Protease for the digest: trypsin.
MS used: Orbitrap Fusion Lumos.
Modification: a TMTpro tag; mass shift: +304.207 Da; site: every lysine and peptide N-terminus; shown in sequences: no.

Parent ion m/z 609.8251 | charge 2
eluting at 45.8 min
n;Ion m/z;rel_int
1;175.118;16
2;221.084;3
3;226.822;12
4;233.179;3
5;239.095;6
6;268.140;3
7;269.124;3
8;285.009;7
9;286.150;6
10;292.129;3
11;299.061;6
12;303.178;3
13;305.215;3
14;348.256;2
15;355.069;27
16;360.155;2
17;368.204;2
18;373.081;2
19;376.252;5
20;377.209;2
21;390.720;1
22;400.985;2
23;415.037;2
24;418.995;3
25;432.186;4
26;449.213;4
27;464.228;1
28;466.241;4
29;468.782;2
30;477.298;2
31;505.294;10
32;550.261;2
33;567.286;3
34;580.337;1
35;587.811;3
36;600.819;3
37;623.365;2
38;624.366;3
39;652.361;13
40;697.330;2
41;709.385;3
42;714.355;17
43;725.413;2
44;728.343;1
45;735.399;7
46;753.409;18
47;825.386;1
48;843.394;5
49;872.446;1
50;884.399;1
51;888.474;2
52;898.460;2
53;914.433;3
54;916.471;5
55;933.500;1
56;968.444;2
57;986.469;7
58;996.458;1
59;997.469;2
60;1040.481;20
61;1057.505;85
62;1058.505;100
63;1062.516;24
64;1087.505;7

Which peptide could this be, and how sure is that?
AEFTYQR, probability 99%

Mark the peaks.
753.409 is b4 | 714.355 is y5 | 175.118 is y1 | 652.361 is b3 | 505.294 is b2 | 735.399 is b4-H2O | 286.150 is y2-NH3 | 916.471 is b5 | 376.252 is b1 | 843.394 is y6 | 449.213 is y3-NH3 | 466.241 is y3 | 567.286 is y4 | 303.178 is y2 | 305.215 is tag ion | 624.366 is a3 | 600.819 is precursor-H2O++ | 898.460 is b5-H2O | 725.413 is a4 | 697.330 is y5-NH3 | 888.474 is a5 | 348.256 is a1 | 477.298 is a2 | 550.261 is y4-NH3 | 825.386 is y6-H2O

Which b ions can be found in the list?
b1, b2, b3, b4 and b5.

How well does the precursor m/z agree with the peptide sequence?
The m/z calculates to 609.8255, so the error is -0.7 ppm.

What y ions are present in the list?
y1, y2, y3, y4, y5 and y6.